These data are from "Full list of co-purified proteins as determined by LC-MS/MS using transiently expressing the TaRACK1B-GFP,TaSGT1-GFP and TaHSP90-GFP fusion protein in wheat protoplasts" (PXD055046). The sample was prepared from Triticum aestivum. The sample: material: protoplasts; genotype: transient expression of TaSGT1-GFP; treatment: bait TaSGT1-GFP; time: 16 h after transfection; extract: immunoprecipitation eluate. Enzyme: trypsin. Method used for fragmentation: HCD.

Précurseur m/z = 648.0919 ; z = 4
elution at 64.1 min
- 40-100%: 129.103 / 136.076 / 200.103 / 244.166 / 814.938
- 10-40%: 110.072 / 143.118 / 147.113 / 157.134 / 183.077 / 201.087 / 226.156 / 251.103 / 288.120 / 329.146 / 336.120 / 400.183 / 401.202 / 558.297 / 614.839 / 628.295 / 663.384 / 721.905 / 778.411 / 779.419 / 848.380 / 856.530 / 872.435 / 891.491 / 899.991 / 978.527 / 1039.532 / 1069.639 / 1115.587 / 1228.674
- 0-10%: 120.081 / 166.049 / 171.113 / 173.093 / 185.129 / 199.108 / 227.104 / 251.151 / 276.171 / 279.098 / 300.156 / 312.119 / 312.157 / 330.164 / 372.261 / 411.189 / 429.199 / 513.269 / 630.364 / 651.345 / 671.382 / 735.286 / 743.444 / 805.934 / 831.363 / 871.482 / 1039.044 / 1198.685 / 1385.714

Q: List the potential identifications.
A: AQEAIDYGLADTILHSLDGSFKPK
ID confidence: strong

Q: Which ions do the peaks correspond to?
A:
Imm-Y: 136.08
y2: 244.17
y1-H2O: 129.10
b2: 200.10
y15^2: 814.94
b2-NH3: 183.08
y10: 1115.59
y9: 978.53
y14^2: 779.42
b3: 329.15
b8: 848.38
y6: 663.38
b6: 628.30
y10^2: 558.30
y2-H2O: 226.16
y17^2: 899.99
b4: 400.18
Imm-H: 110.07
y13^2: 721.91
y11: 1228.67
internal-GL-CO: 143.12
internal-AI-CO: 157.13
internal-DY-CO: 251.10
y11^2: 614.84
y8: 891.49
internal-EA: 201.09
internal-DYG: 336.12
y7: 778.41
internal-ADT: 288.12
internal-LADT: 401.20
y1: 147.11
internal-AID: 300.16
y15-H2O^2: 805.93
y19^2: 1039.04
Imm-F: 120.08
internal-GL: 171.11
internal-EA-CO: 173.09
y16^2: 871.48
internal-EAID: 429.20
internal-AI: 185.13
y3: 372.26
b5: 513.27
b3-NH3: 312.12
internal-FK: 276.17
internal-DTI-H2O: 312.16
internal-LH: 251.15
y12^2: 671.38
internal-DTI: 330.16
internal-DY: 279.10